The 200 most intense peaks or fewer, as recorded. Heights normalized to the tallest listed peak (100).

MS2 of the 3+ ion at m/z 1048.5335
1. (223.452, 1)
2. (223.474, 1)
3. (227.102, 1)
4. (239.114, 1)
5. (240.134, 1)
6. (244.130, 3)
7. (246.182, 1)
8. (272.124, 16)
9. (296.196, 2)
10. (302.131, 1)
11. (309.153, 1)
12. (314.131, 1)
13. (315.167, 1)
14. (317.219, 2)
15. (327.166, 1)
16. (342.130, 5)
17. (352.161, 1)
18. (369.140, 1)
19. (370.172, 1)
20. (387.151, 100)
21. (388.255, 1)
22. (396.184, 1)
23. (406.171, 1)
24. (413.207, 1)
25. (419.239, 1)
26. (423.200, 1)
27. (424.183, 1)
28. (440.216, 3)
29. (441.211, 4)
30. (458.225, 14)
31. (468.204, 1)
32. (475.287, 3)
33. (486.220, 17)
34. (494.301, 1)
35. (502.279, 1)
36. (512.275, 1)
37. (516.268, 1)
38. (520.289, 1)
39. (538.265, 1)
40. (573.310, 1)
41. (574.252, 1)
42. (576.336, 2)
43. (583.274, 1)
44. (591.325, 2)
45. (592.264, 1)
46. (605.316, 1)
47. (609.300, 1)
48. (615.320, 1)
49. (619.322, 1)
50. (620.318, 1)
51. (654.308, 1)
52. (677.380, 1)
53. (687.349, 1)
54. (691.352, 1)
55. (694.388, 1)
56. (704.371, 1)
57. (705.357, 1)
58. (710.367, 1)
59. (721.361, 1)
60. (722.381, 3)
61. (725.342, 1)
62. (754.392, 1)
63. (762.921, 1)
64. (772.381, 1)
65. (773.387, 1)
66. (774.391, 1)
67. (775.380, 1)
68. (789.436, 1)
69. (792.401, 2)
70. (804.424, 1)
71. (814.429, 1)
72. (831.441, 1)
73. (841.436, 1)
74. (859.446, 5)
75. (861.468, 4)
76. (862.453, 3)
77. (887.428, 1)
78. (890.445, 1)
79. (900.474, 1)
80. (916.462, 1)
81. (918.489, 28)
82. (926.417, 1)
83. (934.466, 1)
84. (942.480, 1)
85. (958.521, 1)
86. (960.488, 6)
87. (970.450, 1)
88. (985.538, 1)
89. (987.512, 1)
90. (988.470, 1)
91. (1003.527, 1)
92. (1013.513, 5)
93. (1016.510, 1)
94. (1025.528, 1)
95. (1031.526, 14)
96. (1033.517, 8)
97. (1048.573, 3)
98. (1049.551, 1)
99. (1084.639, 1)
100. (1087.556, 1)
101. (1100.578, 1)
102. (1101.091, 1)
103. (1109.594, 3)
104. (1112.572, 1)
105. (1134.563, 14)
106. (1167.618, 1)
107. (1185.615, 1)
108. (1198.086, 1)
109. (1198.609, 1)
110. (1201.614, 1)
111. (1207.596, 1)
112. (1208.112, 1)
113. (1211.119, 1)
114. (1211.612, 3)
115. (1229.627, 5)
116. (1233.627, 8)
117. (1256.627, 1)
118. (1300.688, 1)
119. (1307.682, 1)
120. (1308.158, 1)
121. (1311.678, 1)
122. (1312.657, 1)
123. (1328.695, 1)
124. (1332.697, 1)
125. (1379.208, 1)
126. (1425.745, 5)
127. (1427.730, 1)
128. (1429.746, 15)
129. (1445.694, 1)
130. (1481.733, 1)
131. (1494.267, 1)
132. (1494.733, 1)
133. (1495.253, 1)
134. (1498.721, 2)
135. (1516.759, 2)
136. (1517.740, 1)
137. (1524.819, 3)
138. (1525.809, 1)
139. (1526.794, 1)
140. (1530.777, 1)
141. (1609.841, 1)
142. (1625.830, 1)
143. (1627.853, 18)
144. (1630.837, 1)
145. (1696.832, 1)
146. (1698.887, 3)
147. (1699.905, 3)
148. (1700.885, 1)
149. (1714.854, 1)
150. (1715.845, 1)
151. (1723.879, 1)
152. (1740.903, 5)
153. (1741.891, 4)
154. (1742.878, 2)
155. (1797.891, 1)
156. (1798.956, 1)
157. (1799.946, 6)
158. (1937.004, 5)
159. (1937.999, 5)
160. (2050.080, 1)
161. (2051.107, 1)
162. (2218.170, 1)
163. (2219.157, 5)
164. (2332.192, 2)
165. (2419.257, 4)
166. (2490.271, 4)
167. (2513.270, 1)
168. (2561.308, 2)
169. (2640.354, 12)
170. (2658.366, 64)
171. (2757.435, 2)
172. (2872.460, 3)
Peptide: [+57.0215]-VDDVPAASNPALHTAPTPVVTDGPSTTSAAVK, 70%
Measured neutral mass: 3142.579 Da
Identified fragments: 239.11: int. HT; 240.13: int. PAA; 244.13: a2+; 246.18: y2+; 272.12: b2+; 296.20: int. PVV; 317.22: y3+; 327.17: int. PAAS; 369.14: b3-H2O+; 370.17: int. ASNP; 387.15: b3+; 388.26: y4+; 419.24: int. PALH; 441.21: int. PAASN; 458.23: a4+; 468.20: b4-H2O+; 475.29: y5+; 486.22: b4+; 512.28: int. PVVTD; 520.29: int. PALHT; 538.27: int. PAASNP; 576.34: y6+; 583.27: b5+; 591.33: int. PALHTA; 654.31: b6+; 677.38: y7+; 725.34: b7+; 814.43: y17++; 841.44: y18-NH3++; 861.47: y9+; 900.47: y19++; 918.49: y10+; 926.42: b9+; 960.49: y20-NH3++; 1033.52: y11+; 1100.58: y23-H2O++; 1109.59: y23++; 1134.56: y12+; 1201.61: y25-NH3++; 1207.60: b12+; 1233.63: y13+; 1332.70: y14+; 1379.21: y29++; 1427.73: y30-H2O++; 1429.75: y15+; 1445.69: b14+; 1494.27: y31++; 1498.72: b15-H2O+; 1609.84: y17-H2O+; 1627.85: y17+; 1696.83: b17-H2O+; 1698.89: y18+; 1714.85: b17+; 1715.85: b17+ iso1; 1799.95: y19+; 1937.00: y20+; 1938.00: y20+ iso1; 2050.08: y21+; 2218.17: y23+; 2332.19: y24+; 2419.26: y25+; 2490.27: y26+; 2561.31: y27+; 2640.35: y28-H2O+; 2658.37: y28+; 2757.44: y29+; 2872.46: y30+

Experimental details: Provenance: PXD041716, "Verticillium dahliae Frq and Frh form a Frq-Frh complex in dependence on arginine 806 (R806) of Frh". The specimen is from Verticillium dahliae JR2. Recorded for this sample: strain: JR2; material: mycelium; medium: simulated xylem medium; time: 2 days; extract: GFP pull-down eluate. Digested with trypsin. Mass spectrometer: Q Exactive HF. Multiply charged fragments may be listed at their singly charged m/z, since the data were charge-deconvoluted.